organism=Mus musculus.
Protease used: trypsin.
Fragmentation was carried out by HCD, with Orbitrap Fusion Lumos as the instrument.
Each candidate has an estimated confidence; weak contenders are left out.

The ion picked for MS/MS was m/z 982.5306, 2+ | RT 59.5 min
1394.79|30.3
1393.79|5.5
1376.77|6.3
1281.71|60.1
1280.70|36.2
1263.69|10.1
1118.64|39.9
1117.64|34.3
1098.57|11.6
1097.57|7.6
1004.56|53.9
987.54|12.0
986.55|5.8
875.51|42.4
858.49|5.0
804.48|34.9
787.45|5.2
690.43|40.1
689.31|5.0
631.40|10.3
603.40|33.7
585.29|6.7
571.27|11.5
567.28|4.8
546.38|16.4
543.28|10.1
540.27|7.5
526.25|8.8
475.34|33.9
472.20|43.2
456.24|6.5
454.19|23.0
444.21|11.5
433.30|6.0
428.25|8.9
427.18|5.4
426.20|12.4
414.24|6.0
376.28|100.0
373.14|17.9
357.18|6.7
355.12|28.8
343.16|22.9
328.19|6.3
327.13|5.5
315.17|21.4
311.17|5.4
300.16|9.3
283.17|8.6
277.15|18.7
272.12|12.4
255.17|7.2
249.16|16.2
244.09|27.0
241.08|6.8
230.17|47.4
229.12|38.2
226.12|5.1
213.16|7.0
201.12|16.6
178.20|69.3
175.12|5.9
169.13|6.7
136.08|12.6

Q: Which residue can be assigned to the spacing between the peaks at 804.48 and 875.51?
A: Gap of 71.03 observed, consistent with residue mass 71.04 for alanine (A).

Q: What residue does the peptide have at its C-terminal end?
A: K (lysine).

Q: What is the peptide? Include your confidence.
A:
1) VEAGDVIYIEANSGAVK(+229.16) 99%

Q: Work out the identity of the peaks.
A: Imm-Y (136.08), a2 (201.12), int(VI) (213.16), b2 (229.12), cleaved tag (230.17), int(AGD) (244.09), int(IY-CO) (249.16), int(GDV) (272.12), int(IY) (277.15), b3 (300.16), int(SGAV) (315.17), int(DVI) (328.19), int(AGDV) (343.16), b4 (357.18), int(EAGD) (373.14), y1 (376.28), a5 (444.21), b5-H2O (454.19), b5 (472.20), y2 (475.34), a6 (543.28), y3 (546.38), b6 (571.27), y4 (603.40), y5 (690.43), y6-NH3 (787.45), y6 (804.48), y7-NH3 (858.49), y7 (875.51), y8-H2O (986.55), y8 (1004.56), y9 (1117.64), y9 iso1 (1118.64), y10 (1280.70), y11-NH3 (1376.77), y11 (1393.79)

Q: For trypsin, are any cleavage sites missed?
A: It has none.

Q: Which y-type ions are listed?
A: y1, y2, y3, y4, y5, y6, y7, y8, y9, y10 and y11.

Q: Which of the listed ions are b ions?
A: b2, b3, b4, b5 and b6.

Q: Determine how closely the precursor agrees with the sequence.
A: From the calculated m/z, 982.5305, an error of +0.1 ppm follows.